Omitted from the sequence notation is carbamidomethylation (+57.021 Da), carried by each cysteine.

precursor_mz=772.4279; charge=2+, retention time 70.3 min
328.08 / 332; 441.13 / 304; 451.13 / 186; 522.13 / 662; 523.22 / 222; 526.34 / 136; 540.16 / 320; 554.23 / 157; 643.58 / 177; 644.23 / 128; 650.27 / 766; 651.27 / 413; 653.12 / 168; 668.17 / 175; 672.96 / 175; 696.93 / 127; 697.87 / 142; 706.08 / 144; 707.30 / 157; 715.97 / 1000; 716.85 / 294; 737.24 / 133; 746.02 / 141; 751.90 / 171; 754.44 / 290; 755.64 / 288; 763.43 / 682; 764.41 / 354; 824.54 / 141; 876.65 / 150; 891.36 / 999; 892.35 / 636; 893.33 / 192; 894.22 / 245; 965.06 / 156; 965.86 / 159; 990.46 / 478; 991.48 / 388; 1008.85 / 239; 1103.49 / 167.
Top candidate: IPDDLVQIQAYIR
Reliability: high, 99%
Mods: none
Formula: C70H114N18O21
Calculated monoisotopic mass: 1542.8406 Da
Share of listed intensity explained: 51%
Cleavages seen: 7 of 12
Precursor neutral mass: 1542.841 Da
Fragment annotation: b4 = 441.13 | y3 = 451.13 | y4 = 522.13 | y4 M+1 = 523.22 | b5 = 554.23 | y5 = 650.27 | y5 M+1 = 651.27 | b6 = 653.12 | y12++ = 715.97 | y7 = 891.36 | y7 M+1 = 892.35 | y8 = 990.46 | y9 = 1103.49

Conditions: Digestion enzyme: trypsin. Precursor fragmentation: CID. MS2 resolution: low (0.5 m/z tolerance).